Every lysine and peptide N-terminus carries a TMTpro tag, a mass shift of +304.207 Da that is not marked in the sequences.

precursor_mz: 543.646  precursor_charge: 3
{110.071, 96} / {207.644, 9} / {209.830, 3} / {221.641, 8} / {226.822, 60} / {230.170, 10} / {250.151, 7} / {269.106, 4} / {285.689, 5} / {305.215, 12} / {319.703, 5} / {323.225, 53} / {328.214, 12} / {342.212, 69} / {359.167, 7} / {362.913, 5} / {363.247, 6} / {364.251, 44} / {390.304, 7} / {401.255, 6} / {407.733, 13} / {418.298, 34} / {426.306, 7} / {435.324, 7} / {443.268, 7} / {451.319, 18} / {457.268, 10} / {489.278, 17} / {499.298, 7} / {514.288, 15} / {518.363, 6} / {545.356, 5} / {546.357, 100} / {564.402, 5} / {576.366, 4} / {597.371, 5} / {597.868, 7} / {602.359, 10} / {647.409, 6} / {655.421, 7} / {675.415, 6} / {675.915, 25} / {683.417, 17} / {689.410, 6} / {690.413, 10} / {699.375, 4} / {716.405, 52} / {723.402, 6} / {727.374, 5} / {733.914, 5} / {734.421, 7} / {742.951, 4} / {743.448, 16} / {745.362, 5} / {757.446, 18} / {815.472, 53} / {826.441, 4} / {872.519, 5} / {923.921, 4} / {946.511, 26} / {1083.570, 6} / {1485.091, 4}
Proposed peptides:
* LQHMVNILNSR, 90%
* LQHMVNLLNSR, 5%
The sequence fits with Ile and with Leu.
Modifications: only the fixed ones
Molecular formula: C64[13C]7H122N20[15N]2O19S
Calculated mass: 1627.9153 Da
Explained intensity: 56%
Cleavages seen: 7 of 10
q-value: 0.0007
Measured neutral mass: 1627.916 Da
Order not fixed by the main ion series: L8-R11
Fragment ions for the first candidate:
546.36  b2
110.07  imm H
342.21  b3 2+
815.47  y7
716.41  y6
418.30  b1
946.51  y8
489.28  y4
683.42  b3
514.29  b6 2+
407.73  b4 2+
305.22  intact tag
602.36  y5
457.27  b5 2+
655.42  a3
390.30  a1
359.17  y3-NH3
1083.57  y9
518.36  a2
699.38  y6-NH3
269.11  internal-HM

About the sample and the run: The enzyme used for digestion was trypsin. What were the spectra measured on? Orbitrap Fusion Lumos.